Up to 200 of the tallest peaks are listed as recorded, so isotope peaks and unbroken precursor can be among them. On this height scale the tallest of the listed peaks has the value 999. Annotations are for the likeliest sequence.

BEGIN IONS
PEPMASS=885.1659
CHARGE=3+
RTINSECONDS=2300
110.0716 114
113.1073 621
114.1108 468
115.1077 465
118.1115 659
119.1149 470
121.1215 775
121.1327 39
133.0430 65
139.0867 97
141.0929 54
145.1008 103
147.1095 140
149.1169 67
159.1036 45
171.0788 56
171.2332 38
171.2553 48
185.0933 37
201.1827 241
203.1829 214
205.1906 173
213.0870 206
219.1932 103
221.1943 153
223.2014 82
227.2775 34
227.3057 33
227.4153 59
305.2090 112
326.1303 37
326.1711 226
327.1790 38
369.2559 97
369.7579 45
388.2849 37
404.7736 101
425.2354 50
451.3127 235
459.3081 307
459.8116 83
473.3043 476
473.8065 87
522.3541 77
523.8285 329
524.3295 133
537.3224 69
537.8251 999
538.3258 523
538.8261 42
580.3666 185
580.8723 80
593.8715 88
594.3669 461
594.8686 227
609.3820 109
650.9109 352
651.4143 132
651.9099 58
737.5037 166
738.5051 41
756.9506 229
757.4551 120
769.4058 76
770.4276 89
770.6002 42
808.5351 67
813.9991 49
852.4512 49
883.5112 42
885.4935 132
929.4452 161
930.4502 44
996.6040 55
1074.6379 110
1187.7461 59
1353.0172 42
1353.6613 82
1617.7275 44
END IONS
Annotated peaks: 451.31 y1, 522.35 y2, 609.38 y3, 769.41 y4, 929.45 y5, 1353.66 y9, 737.50 b1, 369.26 b1^2, 808.54 b2, 404.77 b2^2, 473.30 b3^2, 1074.64 b4, 537.83 b4^2, 1187.75 b5, 594.37 b5^2, 650.91 b6^2, 756.95 b8^2, 213.09 int(PD), 326.17 int(LPD), 425.24 int(PDLV), 110.07 immonium H, 133.04 immonium C(cam), 305.21 whole tag, 113.11 reporter ion, 114.11 reporter ion, 115.11 reporter ion, 118.11 reporter ion, 119.11 reporter ion, 121.12 reporter ion, 369.76 b1^2 M+1, 473.81 b3^2 M+1, 538.33 b4^2 M+1, 538.83 b4^2 M+2, 594.87 b5^2 M+1, 651.41 b6^2 M+1, 651.91 b6^2 M+2, 738.51 b1 M+1, 757.46 b8^2 M+1, 930.45 y5 M+1
Peptide matches:
1) [iTRAQ8plex]-K[iTRAQ8plex]AHEILPDLVC[Carbamidomethyl]C[Carbamidomethyl]SAK[iTRAQ8plex] - 99%
Mods: an iTRAQ 8-plex tag on the N-terminus, an iTRAQ 8-plex tag on K1, carbamidomethylation on C11, carbamidomethylation on C12 and an iTRAQ 8-plex tag on K15
Formula: C95[13C]21H197N30[15N]3O32S2
Precursor error: -3.8 ppm
Bond coverage: 12 of 14
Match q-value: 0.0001
Source protein: T-complex protein 1 subunit theta (CCT8, A0A452F2N4)
Location: 138-152
Observed mass: 2652.476 Da
Order taken from the database: P7-D8, L9-V10

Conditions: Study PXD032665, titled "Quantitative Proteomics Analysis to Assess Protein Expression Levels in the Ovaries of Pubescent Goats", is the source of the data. The sample was obtained from Capra hircus. Sample details: strain: Anhui white goat; material: ovary; itraq mix: prepubertal and pubertal ovaries. The protein sample was treated with trypsin for digestion. Instrument of acquisition: Q Exactive HF.